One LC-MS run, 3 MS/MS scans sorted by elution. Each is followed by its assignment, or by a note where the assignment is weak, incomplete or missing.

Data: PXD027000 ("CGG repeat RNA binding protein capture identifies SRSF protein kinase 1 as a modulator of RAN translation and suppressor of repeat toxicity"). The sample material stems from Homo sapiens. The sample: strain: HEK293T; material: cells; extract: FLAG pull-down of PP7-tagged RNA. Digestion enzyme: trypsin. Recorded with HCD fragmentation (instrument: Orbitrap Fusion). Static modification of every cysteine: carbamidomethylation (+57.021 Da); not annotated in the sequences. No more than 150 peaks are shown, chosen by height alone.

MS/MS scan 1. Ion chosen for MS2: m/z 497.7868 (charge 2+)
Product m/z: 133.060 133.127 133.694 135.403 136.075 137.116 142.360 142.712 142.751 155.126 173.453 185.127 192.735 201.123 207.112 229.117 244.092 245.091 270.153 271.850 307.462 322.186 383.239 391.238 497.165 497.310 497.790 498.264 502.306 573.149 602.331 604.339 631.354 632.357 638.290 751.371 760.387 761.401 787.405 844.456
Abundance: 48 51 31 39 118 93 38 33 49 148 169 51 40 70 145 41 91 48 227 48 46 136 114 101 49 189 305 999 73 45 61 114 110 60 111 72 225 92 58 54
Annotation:
- y(6), 604.34
- b(3) +IR[+6.0201]D, 391.24
- b(5) +PN, 602.33
- b(7) +QG, 787.41
- y(1)-H2O, 133.13
- precursor^2+, 497.79
Potential peptides:
  IR[+6.0201]DPNQGGK[+4.0251] 40%

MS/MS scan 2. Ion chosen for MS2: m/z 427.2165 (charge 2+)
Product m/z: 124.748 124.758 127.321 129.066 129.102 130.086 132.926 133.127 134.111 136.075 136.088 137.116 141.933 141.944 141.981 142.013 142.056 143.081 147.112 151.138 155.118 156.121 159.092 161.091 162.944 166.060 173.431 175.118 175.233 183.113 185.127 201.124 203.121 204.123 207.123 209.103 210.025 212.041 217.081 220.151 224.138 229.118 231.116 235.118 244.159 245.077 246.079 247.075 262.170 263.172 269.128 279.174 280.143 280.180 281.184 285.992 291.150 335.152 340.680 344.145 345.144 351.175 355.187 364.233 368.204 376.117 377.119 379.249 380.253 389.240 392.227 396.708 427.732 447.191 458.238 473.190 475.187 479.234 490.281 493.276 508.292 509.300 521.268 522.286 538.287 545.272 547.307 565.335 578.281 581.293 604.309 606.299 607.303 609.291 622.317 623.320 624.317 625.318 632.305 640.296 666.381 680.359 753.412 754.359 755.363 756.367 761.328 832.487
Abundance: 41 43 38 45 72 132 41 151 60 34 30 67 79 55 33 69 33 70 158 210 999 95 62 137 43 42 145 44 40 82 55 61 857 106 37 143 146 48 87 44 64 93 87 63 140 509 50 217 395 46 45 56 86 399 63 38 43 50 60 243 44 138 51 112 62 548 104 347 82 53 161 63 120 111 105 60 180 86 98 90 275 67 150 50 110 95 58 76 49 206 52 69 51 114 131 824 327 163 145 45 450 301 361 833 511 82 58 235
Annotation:
- y(1) +K[+4.0251], 151.14
- y(2) +E, 280.18
- y(3) +V, 379.25
- y(4) +E, 508.29
- y(5) +D, 623.32
- y(6) +M, 754.36
- b(2) +VM, 231.12
- b(4) +DE, 475.19
- y(1)-H2O, 133.13
- y(1)-NH3, 134.11
- y(2)-H2O, 262.17
- y(4)-H2O, 490.28
- a(2), 203.12
- a(4), 447.19
- DEV internal, 344.15
- MDE internal, 376.12
- DEVE internal, 473.19
- a(2) isotope, 204.12
- y(2)-H2O isotope, 263.17
- y(2) isotope, 281.18
- MDE internal isotope, 377.12
- y(3) isotope, 380.25
- y(4) isotope, 509.30
- y(6) isotope, 755.36
- y(6) 2nd isotope, 756.37
Potential peptides:
  VMDEVEK[+4.0251] 99%
Theoretical neutral mass: 852.4201 Da; Explained intensity: 42%; From protein: Putative RNA-binding protein Luc7-like 2 (LUC7L2, Q9Y383); Location: 155-161

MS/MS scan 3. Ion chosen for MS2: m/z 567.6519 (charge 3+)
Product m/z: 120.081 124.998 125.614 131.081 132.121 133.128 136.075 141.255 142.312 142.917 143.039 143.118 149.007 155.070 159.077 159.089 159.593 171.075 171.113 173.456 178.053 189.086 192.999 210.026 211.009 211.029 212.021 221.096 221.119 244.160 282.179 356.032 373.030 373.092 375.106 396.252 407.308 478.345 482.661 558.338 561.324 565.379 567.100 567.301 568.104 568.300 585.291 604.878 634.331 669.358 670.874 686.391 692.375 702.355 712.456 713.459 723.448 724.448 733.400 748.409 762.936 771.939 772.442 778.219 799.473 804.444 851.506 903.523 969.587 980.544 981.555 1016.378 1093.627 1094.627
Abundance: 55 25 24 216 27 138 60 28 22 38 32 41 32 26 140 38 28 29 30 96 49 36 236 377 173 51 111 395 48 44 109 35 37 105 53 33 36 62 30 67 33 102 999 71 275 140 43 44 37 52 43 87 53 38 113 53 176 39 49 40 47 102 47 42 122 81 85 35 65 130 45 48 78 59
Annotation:
- y(3) +LIR[+6.0201], 407.31
- y(4) +A, 478.35
- y(5) +S, 565.38
- y(7) +GT, 723.45
- y(8) +Q, 851.51
- y(9) +E, 980.54
- y(10) +L, 1093.63
- y(14)^2+, 771.94
- b(2) +SA, 159.08
- y(14)-H2O^2+, 762.94
- a(2), 131.08
- y(7) isotope, 724.45
- y(14)^2+ isotope, 772.44
- y(9) isotope, 981.56
- y(10) isotope, 1094.63
Potential peptides:
  SASTEK[+4.0251]LEQGTSALIR[+6.0201] 99%
Theoretical neutral mass: 1699.9350 Da; Explained intensity: 20%; From protein: MAP7 domain-containing protein 3 (MAP7D3, Q8IWC1); Location: 183-198